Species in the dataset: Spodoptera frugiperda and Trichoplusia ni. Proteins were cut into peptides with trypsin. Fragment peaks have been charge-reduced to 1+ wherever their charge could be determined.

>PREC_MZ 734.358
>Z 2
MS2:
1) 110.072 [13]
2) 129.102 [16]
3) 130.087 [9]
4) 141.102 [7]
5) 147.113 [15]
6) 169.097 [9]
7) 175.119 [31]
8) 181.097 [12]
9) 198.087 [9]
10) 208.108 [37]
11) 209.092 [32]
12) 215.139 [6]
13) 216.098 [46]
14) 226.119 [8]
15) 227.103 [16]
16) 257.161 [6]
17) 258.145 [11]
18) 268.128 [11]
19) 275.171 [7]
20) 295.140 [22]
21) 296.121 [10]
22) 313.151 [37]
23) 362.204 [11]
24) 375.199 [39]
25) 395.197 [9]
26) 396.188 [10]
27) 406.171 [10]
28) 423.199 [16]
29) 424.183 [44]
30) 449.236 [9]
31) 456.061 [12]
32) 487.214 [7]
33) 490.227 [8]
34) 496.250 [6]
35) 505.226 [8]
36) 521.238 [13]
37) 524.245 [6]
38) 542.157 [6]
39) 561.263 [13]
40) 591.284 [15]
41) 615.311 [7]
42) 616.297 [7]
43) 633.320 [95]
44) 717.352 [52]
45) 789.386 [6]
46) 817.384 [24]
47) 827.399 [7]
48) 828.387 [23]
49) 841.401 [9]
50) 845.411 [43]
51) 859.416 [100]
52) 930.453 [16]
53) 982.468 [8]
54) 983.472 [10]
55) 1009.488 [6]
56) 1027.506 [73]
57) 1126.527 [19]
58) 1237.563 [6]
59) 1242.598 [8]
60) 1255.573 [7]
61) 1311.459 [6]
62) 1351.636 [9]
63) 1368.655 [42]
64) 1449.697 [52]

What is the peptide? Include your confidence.
  QPSQPAPEPSSSQK [99%]

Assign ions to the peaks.
129.102 is y(1)-18, 130.087 is y(1)-17, 141.102 is int PA-28, 147.113 is y(1), 169.097 is int PA, 198.087 is int SQ-18, 208.108 is b(2)-18, 209.092 is b(2)-17, 216.098 is int SQ, 226.119 is b(2), 227.103 is int PE, 257.161 is y(2)-18, 258.145 is y(2)-17, 275.171 is y(2), 295.140 is b(3)-18, 296.121 is b(3)-17, 313.151 is b(3), 362.204 is y(3), 423.199 is b(4)-18, 424.183 is b(4)-17, 449.236 is y(4), 487.214 is int PSSSQ, 521.238 is b(5)-17, 591.284 is b(6)-18, 615.311 is y(6)-18, 616.297 is y(6)-17, 633.320 is y(6), 817.384 is b(8)-18, 841.401 is y(8)-18, 859.416 is y(8), 930.453 is y(9), 1009.488 is y(10)-18, 1027.506 is y(10), 1242.598 is y(12)

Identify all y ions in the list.
y1, y2, y3, y4, y6, y8, y9, y10 and y12.

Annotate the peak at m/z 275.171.
At m/z 275.171: y(2), corresponding to the last 2 residues (QK), charge 1+.